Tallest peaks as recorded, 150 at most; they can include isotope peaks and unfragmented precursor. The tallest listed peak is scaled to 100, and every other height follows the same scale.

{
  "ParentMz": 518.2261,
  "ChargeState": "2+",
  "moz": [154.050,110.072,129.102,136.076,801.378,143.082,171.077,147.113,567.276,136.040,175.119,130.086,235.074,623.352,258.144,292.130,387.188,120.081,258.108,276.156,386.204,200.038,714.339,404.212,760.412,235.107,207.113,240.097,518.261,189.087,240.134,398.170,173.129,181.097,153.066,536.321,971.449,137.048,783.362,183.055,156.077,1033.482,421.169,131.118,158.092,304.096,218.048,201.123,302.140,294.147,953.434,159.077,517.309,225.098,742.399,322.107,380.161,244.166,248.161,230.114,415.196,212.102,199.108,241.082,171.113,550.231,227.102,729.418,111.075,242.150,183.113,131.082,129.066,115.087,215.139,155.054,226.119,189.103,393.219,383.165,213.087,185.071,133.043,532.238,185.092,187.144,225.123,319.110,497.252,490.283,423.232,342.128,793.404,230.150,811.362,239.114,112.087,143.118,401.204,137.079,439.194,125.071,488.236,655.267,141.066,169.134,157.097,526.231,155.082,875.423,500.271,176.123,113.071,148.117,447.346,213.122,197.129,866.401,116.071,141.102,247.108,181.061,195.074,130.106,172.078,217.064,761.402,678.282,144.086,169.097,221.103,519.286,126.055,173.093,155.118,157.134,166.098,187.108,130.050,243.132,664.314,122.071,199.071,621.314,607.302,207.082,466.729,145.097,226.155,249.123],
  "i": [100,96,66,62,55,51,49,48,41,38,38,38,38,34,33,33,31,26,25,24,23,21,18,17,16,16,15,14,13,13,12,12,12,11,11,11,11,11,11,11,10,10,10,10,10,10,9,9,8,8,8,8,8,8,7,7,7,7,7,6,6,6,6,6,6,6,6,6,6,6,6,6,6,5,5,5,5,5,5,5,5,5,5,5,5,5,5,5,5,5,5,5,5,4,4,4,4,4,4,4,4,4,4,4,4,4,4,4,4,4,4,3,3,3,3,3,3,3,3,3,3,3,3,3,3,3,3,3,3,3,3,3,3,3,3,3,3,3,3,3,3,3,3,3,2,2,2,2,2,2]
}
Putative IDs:
#1 SM(+15.99)SFYQEK: 99%
Modified residues: oxidation on M2
Elemental formula: C45H66N10O16S
Precursor error: -0.2 ppm
Explained intensity: 39%
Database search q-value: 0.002
Peaks accounted for: y1 at 147.113, y2 at 276.156, y3 at 404.212, y4 at 567.276, y5 at 714.339, y6 at 801.378, b2 at 235.074, b3 at 322.107, y1-H2O at 129.102, y1-NH3 at 130.086, y2-H2O at 258.144, y3-H2O at 386.204, y3-NH3 at 387.188, y6-H2O at 783.362, b2-CH4SO at 171.077, b2-H2O at 217.064, b3-CH4SO at 258.108, b3-H2O at 304.096, a2 at 207.082, int. SFY-H2O at 380.161, int. SFY at 398.170, int. YQE at 421.169, int. FYQ at 439.194, int. SFYQ at 526.231, immonium F at 120.081, immonium Y at 136.076, y1-H2O isotope at 130.106, immonium Y isotope at 137.079, y1 isotope at 148.117, b2-CH4SO isotope at 172.078

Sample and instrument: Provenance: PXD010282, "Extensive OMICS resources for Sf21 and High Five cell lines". The study's record names Spodoptera frugiperda and Trichoplusia ni. Recorded for this sample: strain: Sf21; material: cells; extract: tryptic peptides, high pH reversed-phase prefractionated; method: MaxQuant Andromeda peak list, HCD FTMS. The digest was prepared with trypsin. Multiply charged fragments may be listed at their singly charged m/z, since the data were charge-deconvoluted.